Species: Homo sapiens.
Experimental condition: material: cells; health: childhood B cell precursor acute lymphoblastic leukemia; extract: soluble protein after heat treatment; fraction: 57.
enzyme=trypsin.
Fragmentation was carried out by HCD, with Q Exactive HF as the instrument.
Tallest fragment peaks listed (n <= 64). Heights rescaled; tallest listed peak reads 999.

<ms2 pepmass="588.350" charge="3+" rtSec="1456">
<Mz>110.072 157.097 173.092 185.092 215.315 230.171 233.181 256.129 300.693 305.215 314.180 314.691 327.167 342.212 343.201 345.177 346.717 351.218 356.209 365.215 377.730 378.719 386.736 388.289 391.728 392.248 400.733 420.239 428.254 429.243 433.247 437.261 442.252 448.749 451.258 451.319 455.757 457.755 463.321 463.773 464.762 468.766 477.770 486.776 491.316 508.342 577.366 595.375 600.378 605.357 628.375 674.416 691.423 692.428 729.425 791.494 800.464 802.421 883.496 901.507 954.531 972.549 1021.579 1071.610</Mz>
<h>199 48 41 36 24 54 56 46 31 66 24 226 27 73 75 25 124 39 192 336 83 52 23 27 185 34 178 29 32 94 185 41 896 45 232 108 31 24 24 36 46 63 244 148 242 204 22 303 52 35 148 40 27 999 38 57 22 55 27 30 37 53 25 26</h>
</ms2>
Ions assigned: y(1) +K[TMTpro] 451.319, y(2) +G 508.342, y(3) +S 595.375, y(4) +P 692.428, y(4)++ 346.717, y(5) +V 791.494, b(1) +[TMTpro]-S 392.248, b(2) +V 491.316, b(3) +H 628.375, b(3)++ 314.691, b(4) +T 729.425, b(4)++ 365.215, b(5) +A 800.464, b(5)++ 400.733, b(6) +T 901.507, b(6)++ 451.258, b(7) +A 972.549, b(7)++ 486.776, b(8) +V 1071.610, y(3)-H2O 577.366, y(4)-H2O 674.416, b(4)-H2O++ 356.209, b(5)-H2O++ 391.728, b(6)-H2O 883.496, b(6)-H2O++ 442.252, b(7)-H2O 954.531, b(7)-H2O++ 477.770, a(2) 463.321, a(3) 600.378, int(PS-CO) 157.097, int(TA) 173.092, int(PS) 185.092, int(ATAV) 343.201, int(TATA) 345.177, Imm-H 110.072, intact tag 305.215
Peptide candidates:
1) [TMTpro]-SVHTATAVPSGK[TMTpro], probability 99%
Chemical formula: C65[13C]14H133N17[15N]4O23; Calculated mass: 1762.0234 Da; Bonds covered: 11 of 11; From protein: DNA polymerase alpha catalytic subunit (POLA1, P09884); Residues: 195-206; Measured neutral mass: 1762.028 Da; Peptide ends: one end was not made by the enzyme